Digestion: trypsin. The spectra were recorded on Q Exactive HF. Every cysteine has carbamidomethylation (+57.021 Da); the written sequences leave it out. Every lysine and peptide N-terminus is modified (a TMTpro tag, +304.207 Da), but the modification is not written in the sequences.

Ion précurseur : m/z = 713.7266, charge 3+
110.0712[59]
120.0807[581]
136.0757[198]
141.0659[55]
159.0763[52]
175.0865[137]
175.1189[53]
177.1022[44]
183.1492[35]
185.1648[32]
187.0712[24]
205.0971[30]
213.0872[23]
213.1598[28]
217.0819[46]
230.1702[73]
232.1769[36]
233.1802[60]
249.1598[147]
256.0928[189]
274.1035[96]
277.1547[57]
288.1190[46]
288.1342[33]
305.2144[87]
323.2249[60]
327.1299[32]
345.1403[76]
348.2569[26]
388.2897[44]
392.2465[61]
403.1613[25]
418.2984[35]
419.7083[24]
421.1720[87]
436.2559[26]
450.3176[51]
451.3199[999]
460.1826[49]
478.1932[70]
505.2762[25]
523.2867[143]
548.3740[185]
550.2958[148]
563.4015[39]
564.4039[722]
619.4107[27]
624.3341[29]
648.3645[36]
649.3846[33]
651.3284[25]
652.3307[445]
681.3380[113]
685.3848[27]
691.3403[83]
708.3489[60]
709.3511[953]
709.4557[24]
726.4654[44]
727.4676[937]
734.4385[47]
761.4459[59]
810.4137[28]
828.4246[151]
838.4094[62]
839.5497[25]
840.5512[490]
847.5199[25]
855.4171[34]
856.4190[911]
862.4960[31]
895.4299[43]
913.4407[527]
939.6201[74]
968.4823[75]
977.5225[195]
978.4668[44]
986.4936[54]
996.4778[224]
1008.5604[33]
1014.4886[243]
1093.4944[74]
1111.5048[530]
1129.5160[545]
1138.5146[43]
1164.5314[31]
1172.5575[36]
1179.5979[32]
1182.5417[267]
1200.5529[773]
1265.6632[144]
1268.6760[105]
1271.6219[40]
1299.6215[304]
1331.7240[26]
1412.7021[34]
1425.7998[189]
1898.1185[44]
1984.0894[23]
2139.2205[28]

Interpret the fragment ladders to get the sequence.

The precursor ion (m/z 713.7266, charge 3+) has a neutral mass of 2138.158 Da.

Starting from water plus a proton (19.018), the y series reads from the C-terminus:
y1 451.3199: +432.3021 = K(+304.21)
y2 564.4039: +113.0840 = L/I
y3 727.4676: +163.0637 = Y
y4 840.5512: +113.0836 = L/I
y5 939.6201: +99.0689 = V
From the final y ion to the full peptide (MH+): 1199.55 = an unread stretch

b series, N-terminal residue first, counted from a proton (1.007):
b1 392.2465: +391.2392 = S with the terminal +304.21
b2 523.2867: +131.0402 = M
b3 652.3307: +129.0440 = E
b4 709.3511: +57.0204 = G
b5 856.4190: +147.0679 = F
b6 913.4407: +57.0217 = G
b7 1014.4886: +101.0479 = T
b8 1129.5160: +115.0274 = D
b9 1200.5529: +71.0369 = A
b10 1299.6215: +99.0686 = V
b11 1412.7021: +113.0806 = L/I
(MH+ - H2O) less the final b ion: 708.45 = an unread stretch

SMEGFGTDAVIYLK matches; calculated mass 2138.158 Da. The mass differences alone cannot distinguish L from I.

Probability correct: 99%
Ions assigned: 451.32 = y1+ | 564.40 = y2+ | 727.47 = y3+ | 840.55 = y4+ | 939.62 = y5+ | 392.25 = b1+ | 523.29 = b2+ | 652.33 = b3+ | 709.35 = b4+ | 856.42 = b5+ | 913.44 = b6+ | 1014.49 = b7+ | 1129.52 = b8+ | 1200.55 = b9+ | 1299.62 = b10+ | 1412.70 = b11+ | 709.46 = y3-H2O+ | 505.28 = b2-H2O+ | 691.34 = b4-H2O+ | 838.41 = b5-H2O+ | 895.43 = b6-H2O+ | 996.48 = b7-H2O+ | 1111.50 = b8-H2O+ | 1182.54 = b9-H2O+ | 624.33 = a3+ | 828.42 = a5+ | 986.49 = a7+ | 1172.56 = a9+ | 1271.62 = a10+ | 141.07 = internal GT-H2O | 159.08 = internal GT | 177.10 = internal GF-CO | 185.16 = internal VI-CO | 187.07 = internal EG | 205.10 = internal GF | 213.16 = internal VI | 217.08 = internal TD | 249.16 = internal IY-CO | 256.09 = internal GTD-H2O | 274.10 = internal GTD | 277.15 = internal IY | 288.12 = internal TDA | 345.14 = internal GTDA | 421.17 = internal FGTD | 120.08 = immonium F | 136.08 = immonium Y | 305.21 = intact tag